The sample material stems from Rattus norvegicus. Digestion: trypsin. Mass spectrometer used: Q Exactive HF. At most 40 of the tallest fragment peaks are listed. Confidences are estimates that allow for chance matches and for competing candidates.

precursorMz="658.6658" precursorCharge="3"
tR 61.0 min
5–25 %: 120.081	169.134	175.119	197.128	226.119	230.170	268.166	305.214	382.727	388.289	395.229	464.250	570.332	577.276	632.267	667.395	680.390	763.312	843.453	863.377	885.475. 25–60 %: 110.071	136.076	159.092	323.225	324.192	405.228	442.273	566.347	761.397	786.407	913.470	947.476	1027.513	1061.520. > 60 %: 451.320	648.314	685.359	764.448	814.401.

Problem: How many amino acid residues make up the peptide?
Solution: Length: 14 residues.

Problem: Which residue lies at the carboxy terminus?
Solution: R (arginine).

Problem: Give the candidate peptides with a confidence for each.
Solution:
- [TMTpro]-HQDEVNWIAGDVMR: almost certain

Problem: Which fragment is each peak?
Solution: 110.071 immonium H; 159.092 immonium W; 175.119 y1; 305.214 tag ion; 405.228 y3; 442.273 b1; 570.332 b2; 577.276 y5; 648.314 y6; 685.359 b3; 761.397 y7; 786.407 a4; 814.401 b4; 885.475 a5; 913.470 b5; 947.476 y8; 1027.513 b6; 1061.520 y9

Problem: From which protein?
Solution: Structural maintenance of chromosomes flexible hinge domain containing 1 (Smchd1, A0A8I6GAU4), residues 1140 to 1153.

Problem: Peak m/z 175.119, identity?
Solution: The signal at m/z 175.119 corresponds to y1, namely the last residue (R), charge 1+.